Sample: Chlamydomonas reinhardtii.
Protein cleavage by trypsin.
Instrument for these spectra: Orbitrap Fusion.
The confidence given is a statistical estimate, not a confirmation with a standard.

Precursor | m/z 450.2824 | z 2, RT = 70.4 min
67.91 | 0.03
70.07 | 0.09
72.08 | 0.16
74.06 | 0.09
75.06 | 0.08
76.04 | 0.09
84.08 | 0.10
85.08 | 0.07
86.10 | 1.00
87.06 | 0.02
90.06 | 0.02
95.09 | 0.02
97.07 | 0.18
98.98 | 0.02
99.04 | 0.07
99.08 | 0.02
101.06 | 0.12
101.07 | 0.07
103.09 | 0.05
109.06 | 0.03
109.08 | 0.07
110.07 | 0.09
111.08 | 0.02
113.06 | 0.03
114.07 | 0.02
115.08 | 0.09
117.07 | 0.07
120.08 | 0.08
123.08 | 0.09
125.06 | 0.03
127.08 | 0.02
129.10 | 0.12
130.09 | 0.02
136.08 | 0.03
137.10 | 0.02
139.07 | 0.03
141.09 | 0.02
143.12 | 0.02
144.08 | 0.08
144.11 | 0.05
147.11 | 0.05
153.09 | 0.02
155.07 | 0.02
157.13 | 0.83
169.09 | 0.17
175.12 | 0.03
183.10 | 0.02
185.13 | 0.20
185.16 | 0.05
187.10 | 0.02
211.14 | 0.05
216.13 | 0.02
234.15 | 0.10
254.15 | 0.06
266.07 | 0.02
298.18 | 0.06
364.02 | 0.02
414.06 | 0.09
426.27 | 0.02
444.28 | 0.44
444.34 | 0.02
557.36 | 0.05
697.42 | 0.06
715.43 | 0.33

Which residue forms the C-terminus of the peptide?
K = lysine.

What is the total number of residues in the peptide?
Residue count: 9.

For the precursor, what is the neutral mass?
With 1.00728 as the proton mass, (m/z − 1.00728) × 2 = 898.550 Da.

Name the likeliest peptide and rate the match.
ALGTLPLSK
Est. probability: 99%
Other contenders: n/a

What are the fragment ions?
147.11 [y1] | 234.15 [y2] | 444.28 [y4] | 557.36 [y5] | 715.43 [y7] | 185.13 [b2] | 129.10 [y1-H2O] | 130.09 [y1-NH3] | 216.13 [y2-H2O] | 426.27 [y4-H2O] | 697.42 [y7-H2O] | 157.13 [a2] | 211.14 [int LP] | 298.18 [int PLS] | 70.07 [P immonium] | 74.06 [T immonium] | 84.08 [K-NH3 immonium] | 86.10 [L/I immonium]

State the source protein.
Uncharacterized protein (CHLRE_12g510000v5, A0A2K3D2N5), residues 230 to 238.

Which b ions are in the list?
b2.

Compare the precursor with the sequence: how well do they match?
Theory gives m/z 450.2817; the error is then +1.6 ppm.